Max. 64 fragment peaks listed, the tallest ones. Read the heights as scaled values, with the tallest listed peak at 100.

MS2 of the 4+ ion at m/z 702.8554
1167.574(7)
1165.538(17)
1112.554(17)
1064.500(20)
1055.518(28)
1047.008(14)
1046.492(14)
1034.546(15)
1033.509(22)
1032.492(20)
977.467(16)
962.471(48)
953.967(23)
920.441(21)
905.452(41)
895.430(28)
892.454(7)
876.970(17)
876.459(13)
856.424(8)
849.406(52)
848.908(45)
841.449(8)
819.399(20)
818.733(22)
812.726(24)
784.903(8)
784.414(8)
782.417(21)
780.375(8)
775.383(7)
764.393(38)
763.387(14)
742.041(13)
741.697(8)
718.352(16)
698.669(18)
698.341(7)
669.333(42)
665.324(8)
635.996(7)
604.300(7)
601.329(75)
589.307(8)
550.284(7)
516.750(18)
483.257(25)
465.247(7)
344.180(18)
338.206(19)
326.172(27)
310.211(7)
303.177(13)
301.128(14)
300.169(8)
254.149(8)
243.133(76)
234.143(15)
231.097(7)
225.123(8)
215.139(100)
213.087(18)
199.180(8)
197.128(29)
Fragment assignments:
- y2 +SK, 234.143
- y6, 601.329
- y7 +Y, 764.393
- y8 +M, 895.430
- y9 +H, 1032.492
- y9++, 516.750
- y15++, 848.908
- y16++ +L, 905.452
- y17++ +N, 962.471
- y18++ +W, 1055.518
- y19+++ +L, 741.697
- y20+++ +T, 775.383
- b2 +EL, 243.133
- y17-NH3++, 953.967
- y18-NH3++, 1047.008
- b2-H2O, 225.123
- b3-H2O, 338.206
- a2, 215.139
- int(ET-H2O), 213.087
- int(ET), 231.097
- int(LW), 300.169
- int(WN), 301.128
- int(IET-H2O), 326.172
- int(IET), 344.180
- y15++ iso1, 849.406
Sequence: ELIETLWNLGDHELLHMYPGNVSK - very strong, 99%
Calculated mass: 2807.3953 Da
Protein match: DNA polymerase subunit gamma-2 (POLG2, Q9UHN1)
Order not shown by the fragments: E1-L2, I3-E4, G10-L15, P19-V22, S23-K24

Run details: Material from Homo sapiens was analysed. Sample conditions: method: label-free. The proteins were cleaved with trypsin. Fragmentation method: HCD.